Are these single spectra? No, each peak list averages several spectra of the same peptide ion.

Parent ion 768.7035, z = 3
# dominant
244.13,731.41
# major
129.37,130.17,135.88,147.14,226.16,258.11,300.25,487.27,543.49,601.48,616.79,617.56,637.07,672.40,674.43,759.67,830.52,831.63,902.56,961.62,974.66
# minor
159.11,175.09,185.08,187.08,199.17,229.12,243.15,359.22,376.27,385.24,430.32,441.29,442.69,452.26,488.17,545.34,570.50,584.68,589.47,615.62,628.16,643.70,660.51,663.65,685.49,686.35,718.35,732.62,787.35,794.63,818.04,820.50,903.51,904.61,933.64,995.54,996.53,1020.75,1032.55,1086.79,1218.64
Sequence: ASRTENQDAIDAAMVGMLADPK
Reliability: firm, 99%
Not ruled out: none
PTMs: none; Bond coverage: 18 of 21; Residues whose order the peaks leave open: A1-S2, T4-E5, N6-Q7
Ion assignments: 147.14 y1; 159.11 b2; 244.13 y2; 359.22 y3; 430.32 y4; 487.27 b9²⁺; 543.49 y5; 545.34 b5; 601.48 b11²⁺; 637.07 b12²⁺; 672.40 b13²⁺; 674.43 y6; 731.41 y7; 759.67 y15²⁺; 787.35 b7 or b15²⁺; 830.52 y8; 831.63 y8 M+1; 902.56 b8; 903.51 b8 M+1; 961.62 y9; 995.54 y19²⁺; 1032.55 y10; 1218.64 y12

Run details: Organism(s): Zea mays. The spectra were recorded with HCD fragmentation. Fragment masses are of low resolution, good to about 0.5 m/z.